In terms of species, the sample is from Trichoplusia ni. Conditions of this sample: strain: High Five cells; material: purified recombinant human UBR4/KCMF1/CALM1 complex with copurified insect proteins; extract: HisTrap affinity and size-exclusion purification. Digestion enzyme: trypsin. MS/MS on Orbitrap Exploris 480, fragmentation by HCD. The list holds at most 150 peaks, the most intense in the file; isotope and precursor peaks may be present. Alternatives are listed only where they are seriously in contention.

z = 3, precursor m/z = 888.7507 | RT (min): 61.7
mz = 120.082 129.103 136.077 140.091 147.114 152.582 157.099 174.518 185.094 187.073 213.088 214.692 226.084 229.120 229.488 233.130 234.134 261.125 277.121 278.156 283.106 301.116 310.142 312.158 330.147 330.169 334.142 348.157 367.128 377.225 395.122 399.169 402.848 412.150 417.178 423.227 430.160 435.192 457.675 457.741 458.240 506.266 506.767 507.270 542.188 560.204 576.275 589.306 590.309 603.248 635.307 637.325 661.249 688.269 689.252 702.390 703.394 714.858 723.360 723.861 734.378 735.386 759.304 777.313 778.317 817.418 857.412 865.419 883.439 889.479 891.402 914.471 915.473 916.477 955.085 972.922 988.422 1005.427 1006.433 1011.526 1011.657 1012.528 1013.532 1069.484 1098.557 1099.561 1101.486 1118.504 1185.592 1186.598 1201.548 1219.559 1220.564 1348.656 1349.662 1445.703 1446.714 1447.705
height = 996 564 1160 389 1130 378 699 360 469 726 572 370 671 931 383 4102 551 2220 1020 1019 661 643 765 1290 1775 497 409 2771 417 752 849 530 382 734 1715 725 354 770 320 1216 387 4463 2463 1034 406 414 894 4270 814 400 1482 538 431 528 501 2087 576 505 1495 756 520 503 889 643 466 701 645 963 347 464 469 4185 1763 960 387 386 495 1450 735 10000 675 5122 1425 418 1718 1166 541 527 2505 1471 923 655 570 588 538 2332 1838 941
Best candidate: ENGEFEALDLTPYSSPPDLPDVMK
Confidence: 99%
Other possibilities: -
Molecular formula: C118H178N26O42S
Mass error: -0.4 ppm
Intensity explained: 82%
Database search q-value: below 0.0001
Source protein: Elongin-B (LOC113493415, A0A7E5VFX1)
Species: Trichoplusia ni
Measured neutral mass: 2663.230 Da
Order not fixed by the main ion series: E1-G3, F5-A7, L8-D9, P20-D21
Ion assignments:
| m/z | ion |
|---|---|
| 147.114 | y1 +K |
| 278.156 | y2 +M |
| 377.225 | y3 +V |
| 589.306 | y5 +PD |
| 702.390 | y6 +L |
| 817.418 | y7 +D |
| 914.471 | y8 +P |
| 457.741 | y8^2 |
| 1011.526 | y9 +P |
| 506.266 | y9^2 |
| 1098.557 | y10 +S |
| 1185.592 | y11 +S |
| 1348.656 | y12 +Y |
| 1445.703 | y13 +P |
| 723.360 | y13^2 |
| 301.116 | b3 +ENG |
| 430.160 | b4 +E |
| 777.313 | b7 +FEA |
| 1005.427 | b9 +LD |
| 1118.504 | b10 +L |
| 1219.559 | b11 +T |
| 129.103 | y1-18 |
| 261.125 | y2-17 |
| 226.084 | b2-18 |
| 283.106 | b3-18 |
| 412.150 | b4-18 |
| 560.204 | b5-17 |
| 688.269 | b6-18 |
| 689.252 | b6-17 |
| 759.304 | b7-18 |
| 1101.486 | b10-17 |
| 1201.548 | b11-18 |
| 157.099 | int. SP-28 |
| 185.094 | int. SP |
| 187.073 | int. GE |
| 213.088 | int. PD |
| 229.120 | int. LD |
| 277.121 | int. EF |
| 310.142 | int. PPD |
| 312.158 | int. PDV |
| 330.147 | int. FEA-18 |
| 330.169 | int. DLT |
| 334.142 | int. GEF |
| 348.157 | int. FEA |
| 423.227 | int. PPDL |
| 435.192 | int. PYSS |
| 635.307 | int. PPDLPD |
| 637.325 | int. PDLPDV |
| 120.082 | imm(F) |
| 136.077 | imm(Y) |
| 458.240 | y8^2 iso1 |
| 506.767 | y9^2 iso1 |
| 507.270 | y9^2 iso2 |
| 590.309 | y5 iso1 |
| 703.394 | y6 iso1 |
| 723.861 | y13^2 iso1 |
| 778.317 | b7 iso1 |
| 915.473 | y8 iso1 |
| 916.477 | y8 iso2 |
| 1006.433 | b9 iso1 |
| 1012.528 | y9 iso1 |
| 1013.532 | y9 iso2 |
| 1099.561 | y10 iso1 |
| 1186.598 | y11 iso1 |
| 1220.564 | b11 iso1 |
| 1349.662 | y12 iso1 |
| 1446.714 | y13 iso1 |
| 1447.705 | y13 iso2 |